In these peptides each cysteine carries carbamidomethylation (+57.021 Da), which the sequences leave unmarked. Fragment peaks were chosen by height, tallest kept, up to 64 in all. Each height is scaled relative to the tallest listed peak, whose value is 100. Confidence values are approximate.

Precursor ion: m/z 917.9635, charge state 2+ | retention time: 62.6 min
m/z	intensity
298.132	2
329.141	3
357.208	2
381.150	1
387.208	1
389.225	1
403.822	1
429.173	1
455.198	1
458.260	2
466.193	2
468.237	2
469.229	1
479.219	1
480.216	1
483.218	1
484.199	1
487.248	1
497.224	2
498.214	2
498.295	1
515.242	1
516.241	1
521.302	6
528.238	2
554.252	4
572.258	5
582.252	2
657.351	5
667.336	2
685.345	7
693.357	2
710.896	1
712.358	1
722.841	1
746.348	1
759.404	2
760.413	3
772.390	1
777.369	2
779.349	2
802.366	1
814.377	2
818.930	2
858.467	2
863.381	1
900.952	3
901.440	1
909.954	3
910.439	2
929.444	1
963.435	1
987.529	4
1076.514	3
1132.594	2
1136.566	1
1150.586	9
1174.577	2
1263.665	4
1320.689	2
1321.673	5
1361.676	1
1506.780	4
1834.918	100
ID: AQESVGIYEVTHQFVK
Confidence in the match: very strong, 99%
Formula: C83H127N21O26; Theoretical neutral mass: 1833.9261 Da; Mass error: -7.4 ppm; Bond coverage: 8 of 15; Protein match: CXXC motif containing zinc binding protein (CZIB, Q32P66); Taxon: Bos taurus
Peak assignments: 521.302 = y4 | 759.404 = y6 | 858.467 = y7 | 987.529 = y8 | 1150.586 = y9 | 1263.665 = y10 | 1320.689 = y11 | 1506.780 = y13 | 329.141 = b3 | 515.242 = b5 | 572.258 = b6 | 685.345 = b7 | 1076.514 = b10 | 497.224 = b5-H2O | 498.214 = b5-NH3 | 554.252 = b6-H2O | 667.336 = b7-H2O | 487.248 = a5 | 657.351 = a7 | 1834.918 = precursor | 357.208 = internal SVGI

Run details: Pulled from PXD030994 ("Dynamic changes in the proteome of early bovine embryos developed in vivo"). The material is from Bos taurus. The sample: strain: Holstein (donor dams); material: pooled embryos; setting: developed in vivo; time: blastocyst. Enzyme: trypsin. MS used: timsTOF Pro.